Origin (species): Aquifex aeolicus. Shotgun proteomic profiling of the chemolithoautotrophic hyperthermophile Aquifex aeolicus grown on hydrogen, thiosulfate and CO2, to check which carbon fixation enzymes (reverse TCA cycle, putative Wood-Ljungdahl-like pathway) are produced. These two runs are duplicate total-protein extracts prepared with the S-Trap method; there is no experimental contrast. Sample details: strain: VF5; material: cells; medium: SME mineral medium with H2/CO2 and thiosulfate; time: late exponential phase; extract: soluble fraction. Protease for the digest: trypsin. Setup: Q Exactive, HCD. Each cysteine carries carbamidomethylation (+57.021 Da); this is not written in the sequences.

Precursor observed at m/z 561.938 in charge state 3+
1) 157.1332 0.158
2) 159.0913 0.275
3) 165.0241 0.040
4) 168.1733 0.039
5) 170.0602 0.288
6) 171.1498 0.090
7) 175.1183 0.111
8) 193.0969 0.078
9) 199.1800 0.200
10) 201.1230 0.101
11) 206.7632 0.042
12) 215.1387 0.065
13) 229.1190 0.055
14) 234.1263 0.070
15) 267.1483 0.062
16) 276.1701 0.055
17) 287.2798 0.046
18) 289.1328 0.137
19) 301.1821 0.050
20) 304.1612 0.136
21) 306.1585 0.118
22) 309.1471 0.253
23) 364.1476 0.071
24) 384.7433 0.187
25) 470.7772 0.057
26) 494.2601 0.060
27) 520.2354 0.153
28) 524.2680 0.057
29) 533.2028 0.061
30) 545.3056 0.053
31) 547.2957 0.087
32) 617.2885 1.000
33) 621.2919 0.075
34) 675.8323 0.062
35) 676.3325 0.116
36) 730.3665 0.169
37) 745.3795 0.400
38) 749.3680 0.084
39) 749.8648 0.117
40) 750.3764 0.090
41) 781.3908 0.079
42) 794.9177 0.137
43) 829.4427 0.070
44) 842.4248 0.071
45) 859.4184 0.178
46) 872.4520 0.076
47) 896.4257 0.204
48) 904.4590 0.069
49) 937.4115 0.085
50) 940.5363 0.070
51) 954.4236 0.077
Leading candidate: WFDTFKEIPSEER (near certain, 99%)
Mods: none
Protein: Exopolyphosphatase (ppx, O67040)
Organism: Aquifex aeolicus
Residues the ladder does not order: D3-F5, S10-E11
Matched peaks: imm. W (159.0913), y_1 (175.1183), int FK (276.1701), y_2 (304.1612), a_2 (306.1585), y_5(2+) (309.1471), int FDT (364.1476), y_8(2+) (494.2601), y_4 (520.2354), y_5 (617.2885), y_11(2+) (675.8323), y_6 (730.3665), y_12(2+) (749.3680), y_12(2+) isotope (749.8648), y_7 (859.4184), b_7-17 (937.4115), b_7 (954.4236)